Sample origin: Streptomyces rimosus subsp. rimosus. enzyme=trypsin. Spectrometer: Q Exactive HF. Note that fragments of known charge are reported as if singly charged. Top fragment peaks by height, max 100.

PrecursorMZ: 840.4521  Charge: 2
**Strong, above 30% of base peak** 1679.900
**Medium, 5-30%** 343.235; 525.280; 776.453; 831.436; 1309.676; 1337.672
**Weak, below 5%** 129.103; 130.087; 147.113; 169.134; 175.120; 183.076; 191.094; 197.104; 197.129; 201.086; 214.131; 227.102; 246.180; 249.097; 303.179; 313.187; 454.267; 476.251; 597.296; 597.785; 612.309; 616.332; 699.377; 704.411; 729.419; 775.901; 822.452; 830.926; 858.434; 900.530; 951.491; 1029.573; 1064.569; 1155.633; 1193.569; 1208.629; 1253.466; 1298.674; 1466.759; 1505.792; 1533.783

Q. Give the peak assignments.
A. 1679.900 -> p, 1337.672 -> b13, 343.235 -> y3, 525.280 -> b5, 1309.676 -> a13, 831.436 -> p-H2O 2+, 147.113 -> y1, 951.491 -> b9, 616.332 -> y6, 1155.633 -> y11, 214.131 -> b2, 1466.759 -> y14, 129.103 -> y1-H2O, 197.104 -> b2-NH3, 822.452 -> b8, 729.419 -> y7, 130.087 -> y1-NH3, 1064.569 -> b10, 1208.629 -> b12, 454.267 -> y4-H2O, 476.251 -> b9 2+, 1533.783 -> b15, 246.180 -> y2, 1505.792 -> a15, 612.309 -> b6

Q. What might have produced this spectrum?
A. GRPVDSPLELGSEPVK
Confidence: confident